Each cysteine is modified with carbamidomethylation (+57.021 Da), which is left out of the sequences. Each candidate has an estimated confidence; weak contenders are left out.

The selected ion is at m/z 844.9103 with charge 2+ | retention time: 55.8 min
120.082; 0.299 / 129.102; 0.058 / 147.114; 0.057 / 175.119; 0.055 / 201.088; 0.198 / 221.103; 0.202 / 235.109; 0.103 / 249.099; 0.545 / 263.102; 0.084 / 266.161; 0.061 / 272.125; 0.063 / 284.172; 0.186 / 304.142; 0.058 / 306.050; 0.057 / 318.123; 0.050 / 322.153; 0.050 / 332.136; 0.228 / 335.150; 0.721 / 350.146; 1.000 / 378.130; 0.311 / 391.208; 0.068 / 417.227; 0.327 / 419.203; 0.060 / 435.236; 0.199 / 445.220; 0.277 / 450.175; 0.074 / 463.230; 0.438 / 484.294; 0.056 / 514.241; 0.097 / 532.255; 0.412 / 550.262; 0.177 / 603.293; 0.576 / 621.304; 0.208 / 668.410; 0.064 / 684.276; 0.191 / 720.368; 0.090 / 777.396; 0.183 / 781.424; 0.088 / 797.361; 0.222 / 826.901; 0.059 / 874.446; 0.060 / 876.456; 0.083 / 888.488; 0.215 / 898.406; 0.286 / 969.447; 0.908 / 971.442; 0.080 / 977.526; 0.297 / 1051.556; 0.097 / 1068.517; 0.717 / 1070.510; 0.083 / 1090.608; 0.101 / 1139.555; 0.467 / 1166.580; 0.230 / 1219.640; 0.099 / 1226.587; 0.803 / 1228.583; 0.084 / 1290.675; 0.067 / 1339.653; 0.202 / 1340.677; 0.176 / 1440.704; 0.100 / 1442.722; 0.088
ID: [-17.0265]-QHTLSAVATLAYDCR [99%]
PTMs: cyclisation to pyroglutamate on the N-terminus
Mass error: +4.3 ppm
Explained intensity: 69%
Cleavages seen: 12 of 14
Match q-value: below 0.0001
Residues the ladder does not order: Q1-H2, A11-Y12
Ion assignments: 175.119 y1+; 335.150 y2+; 450.175 y3+; 684.276 y5+; 797.361 y6+; 898.406 y7+; 969.447 y8+; 1068.517 y9+; 1139.555 y10+; 1226.587 y11+; 1339.653 y12+; 1440.704 y13+; 249.099 b2+; 350.146 b3+; 463.230 b4+; 550.262 b5+; 621.304 b6+; 720.368 b7+; 318.123 y2-NH3+; 332.136 b3-H2O+; 445.220 b4-H2O+; 532.255 b5-H2O+; 603.293 b6-H2O+; 874.446 b9-H2O+; 221.103 a2+; 322.153 a3+; 435.236 a4+; 235.109 int. AY

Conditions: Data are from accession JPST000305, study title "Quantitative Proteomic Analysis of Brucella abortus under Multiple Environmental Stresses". The sample comes from Brucella abortus. Conditions of this sample: strain: 104-M; material: cells. The protein sample was treated with trypsin for digestion. Analysis was carried out on Q Exactive.